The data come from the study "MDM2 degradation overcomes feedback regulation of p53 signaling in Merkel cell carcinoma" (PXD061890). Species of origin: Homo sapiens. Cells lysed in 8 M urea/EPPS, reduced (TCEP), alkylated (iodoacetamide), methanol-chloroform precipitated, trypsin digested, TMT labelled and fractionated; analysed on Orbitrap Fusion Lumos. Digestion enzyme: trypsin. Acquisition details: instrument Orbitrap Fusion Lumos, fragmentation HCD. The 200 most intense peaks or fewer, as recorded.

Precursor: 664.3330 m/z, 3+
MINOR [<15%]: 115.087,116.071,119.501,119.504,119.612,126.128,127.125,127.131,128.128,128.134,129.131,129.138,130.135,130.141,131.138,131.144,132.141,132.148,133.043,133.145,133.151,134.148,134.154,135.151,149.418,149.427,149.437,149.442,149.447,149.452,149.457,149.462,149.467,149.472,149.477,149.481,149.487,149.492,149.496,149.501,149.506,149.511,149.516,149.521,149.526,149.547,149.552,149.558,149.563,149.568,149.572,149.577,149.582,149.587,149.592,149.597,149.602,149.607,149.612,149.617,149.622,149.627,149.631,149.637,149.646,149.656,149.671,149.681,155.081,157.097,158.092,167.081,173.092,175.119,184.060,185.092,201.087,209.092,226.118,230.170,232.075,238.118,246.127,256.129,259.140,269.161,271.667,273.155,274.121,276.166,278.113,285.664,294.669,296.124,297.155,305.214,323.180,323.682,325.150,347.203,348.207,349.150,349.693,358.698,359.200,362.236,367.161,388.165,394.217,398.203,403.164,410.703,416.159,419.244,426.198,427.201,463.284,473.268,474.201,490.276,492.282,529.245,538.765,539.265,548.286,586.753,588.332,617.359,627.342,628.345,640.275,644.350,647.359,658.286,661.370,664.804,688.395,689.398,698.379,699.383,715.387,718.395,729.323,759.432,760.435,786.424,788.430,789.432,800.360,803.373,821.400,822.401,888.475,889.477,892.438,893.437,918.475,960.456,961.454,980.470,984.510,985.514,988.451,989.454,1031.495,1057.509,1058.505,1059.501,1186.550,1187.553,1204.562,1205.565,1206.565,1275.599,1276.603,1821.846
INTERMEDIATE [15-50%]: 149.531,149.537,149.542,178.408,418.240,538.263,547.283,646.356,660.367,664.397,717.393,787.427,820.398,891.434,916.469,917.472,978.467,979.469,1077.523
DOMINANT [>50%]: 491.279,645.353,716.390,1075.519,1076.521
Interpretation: [+304.2071]-GEPGAAEPSAC[+57.0215]LEAATR (high)
Calculated monoisotopic mass: 1989.9750 Da | Precursor mass error: +1.1 ppm | Backbone bonds with an ion: 16 of 16 | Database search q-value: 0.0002 | Order taken from the database: none
Fragment annotation:
ion	m/z
tag reporter	126.128
tag reporter	127.125
tag reporter	127.131
tag reporter	128.128
tag reporter	128.134
tag reporter	129.131
tag reporter	129.138
tag reporter	130.135
tag reporter	130.141
tag reporter	131.138
tag reporter	131.144
tag reporter	132.141
tag reporter	132.148
imm(C(cam))	133.043
tag reporter	133.145
tag reporter	133.151
tag reporter	134.148
tag reporter	134.154
tag reporter	135.151
int. PG	155.081
int. PS-CO	157.097
y1-NH3	158.092
int. PS-H2O	167.081
int. AT	173.092
y1	175.119
int. PS	185.092
int. AE	201.087
int. PGA	226.118
int. AC[+57.0215]	232.075
int. PSA-H2O	238.118
int. C[+57.0215]L-CO	246.127
int. PSA	256.129
y2-NH3	259.140
int. C[+57.0215]L	274.121
y2	276.166
int. PGAA	297.155
intact tag	305.214
y3	347.203
y3 isotope	348.207
b1	362.236
int. C[+57.0215]LE	403.164
y7 2+	410.703
int. PSAC[+57.0215]	416.159
y4	418.240
y4 isotope	419.244
int. PGAAE	426.198
int. PGAAE isotope	427.201
a2	463.284
b2-H2O	473.268
int. AC[+57.0215]LE	474.201
b2	491.279
b2 isotope	492.282
int. PSAC[+57.0215]L	529.245
y10 2+	538.263
y10 2+ isotope	538.765
y10 2+ 2nd isotope	539.265
y5	547.283
y5 isotope	548.286
b3	588.332
a4	617.359
b4-H2O	627.342
b4-H2O isotope	628.345
b4	645.353
b4 isotope	646.356
b4 2nd isotope	647.359
int. PSAC[+57.0215]LE	658.286
y6	660.367
y6 isotope	661.370
a5	688.395
a5 isotope	689.398
b5-H2O	698.379
b5-H2O isotope	699.383
b5	716.390
b5 isotope	717.393
b5 2nd isotope	718.395
a6	759.432
a6 isotope	760.435
b6	787.427
b6 isotope	788.430
b6 2nd isotope	789.432
y7-NH3	803.373
y7	820.398
y7 isotope	821.400
y7 2nd isotope	822.401
a7	888.475
a7 isotope	889.477
y8	891.434
y8 isotope	892.438
y8 2nd isotope	893.437
b7	916.469
b7 isotope	917.472
b7 2nd isotope	918.475
y9-H2O	960.456
y9-H2O isotope	961.454
y9	978.467
y9 isotope	979.469
y9 2nd isotope	980.470
y10-H2O	1057.509
y10-H2O isotope	1058.505
y10-H2O 2nd isotope	1059.501
y10	1075.519
y10 isotope	1076.521
y10 2nd isotope	1077.523
y11-H2O	1186.550
y11-H2O isotope	1187.553
y11	1204.562
y11 isotope	1205.565
y11 2nd isotope	1206.565
y12	1275.599
y12 isotope	1276.603